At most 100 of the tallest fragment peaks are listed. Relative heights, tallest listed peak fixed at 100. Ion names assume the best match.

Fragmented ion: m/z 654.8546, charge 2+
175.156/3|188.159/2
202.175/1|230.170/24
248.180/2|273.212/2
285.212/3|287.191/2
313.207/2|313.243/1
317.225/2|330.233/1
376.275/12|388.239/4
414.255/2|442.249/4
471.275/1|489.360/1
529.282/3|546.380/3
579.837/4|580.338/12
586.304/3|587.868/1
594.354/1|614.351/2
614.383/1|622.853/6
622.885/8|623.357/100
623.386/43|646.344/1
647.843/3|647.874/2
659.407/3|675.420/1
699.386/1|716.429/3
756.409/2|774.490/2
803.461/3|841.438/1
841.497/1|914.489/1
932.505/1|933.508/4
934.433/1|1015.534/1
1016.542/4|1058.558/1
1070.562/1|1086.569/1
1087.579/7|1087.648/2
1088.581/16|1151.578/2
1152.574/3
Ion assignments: {"376.275": "y1 +K(tmt)", "659.407": "y3 +PW", "716.429": "y4 +G", "803.461": "y5 +S", "932.505": "y6 +E", "914.489": "y6-H2O", "442.249": "b2-CH4SO", "529.282": "b3-CH4SO", "586.304": "b4-CH4SO", "622.853": "parent-CH4SO++", "646.344": "parent-NH3++", "230.170": "cleaved tag"}
Best match: (tmt)-M(ox)ESGPWK(tmt) 90%
Modifications: a TMT 6/10/11-plex tag on the N-terminus, oxidation on M1 and a TMT 6/10/11-plex tag on K7
Bond coverage: 5 of 6
From protein: Small ribosomal subunit protein mS39 (Ptcd3, Q14C51)
Position in protein: 232-238
Organism: Mus musculus
Neutral mass: 1307.695 Da
Order not shown by the fragments: P5-W6

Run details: Taxon: Mus musculus. Proteolysis was carried out with trypsin. The instrument in this experiment was Orbitrap Fusion Lumos.